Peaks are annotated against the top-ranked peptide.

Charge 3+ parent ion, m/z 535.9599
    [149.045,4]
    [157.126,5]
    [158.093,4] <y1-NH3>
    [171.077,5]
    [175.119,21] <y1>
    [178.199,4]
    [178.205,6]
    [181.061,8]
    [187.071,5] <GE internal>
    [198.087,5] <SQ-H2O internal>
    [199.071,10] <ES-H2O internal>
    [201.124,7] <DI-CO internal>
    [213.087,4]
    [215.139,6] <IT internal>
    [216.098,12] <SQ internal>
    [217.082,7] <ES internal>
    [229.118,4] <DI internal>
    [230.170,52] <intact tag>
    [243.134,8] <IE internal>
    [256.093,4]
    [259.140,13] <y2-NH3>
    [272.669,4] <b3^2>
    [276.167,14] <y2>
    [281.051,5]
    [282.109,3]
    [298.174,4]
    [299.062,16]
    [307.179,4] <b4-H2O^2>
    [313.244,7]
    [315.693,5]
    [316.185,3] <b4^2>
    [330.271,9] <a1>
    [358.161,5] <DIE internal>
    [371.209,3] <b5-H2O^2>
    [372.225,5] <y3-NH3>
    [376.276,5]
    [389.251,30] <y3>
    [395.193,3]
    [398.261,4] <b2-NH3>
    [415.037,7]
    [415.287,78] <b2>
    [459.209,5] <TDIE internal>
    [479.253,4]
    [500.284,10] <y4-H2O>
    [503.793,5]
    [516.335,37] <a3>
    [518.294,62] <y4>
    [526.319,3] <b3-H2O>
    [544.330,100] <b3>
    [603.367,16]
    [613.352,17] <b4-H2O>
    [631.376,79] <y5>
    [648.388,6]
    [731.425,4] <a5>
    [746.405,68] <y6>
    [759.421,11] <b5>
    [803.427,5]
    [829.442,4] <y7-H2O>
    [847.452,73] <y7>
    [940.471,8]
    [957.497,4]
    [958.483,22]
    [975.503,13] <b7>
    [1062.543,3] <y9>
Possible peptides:
#1 K[TMT6plex]GESQTDIEITR	0.95
#2 [TMT6plex]-KGESQTDIEITR	0.05
PTMs: a TMT 6/10/11-plex tag on K1; Mass error: +0.4 ppm; Share of listed intensity explained: 83%; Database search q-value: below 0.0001; Protein: T-complex protein 1 subunit gamma (Cct3, P80318)

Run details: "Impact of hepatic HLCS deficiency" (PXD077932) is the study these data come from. Taxon: Mus musculus. Enzymatic digestion was performed using trypsin. Spectra were acquired by HCD fragmentation; the instrument was Orbitrap Fusion Lumos.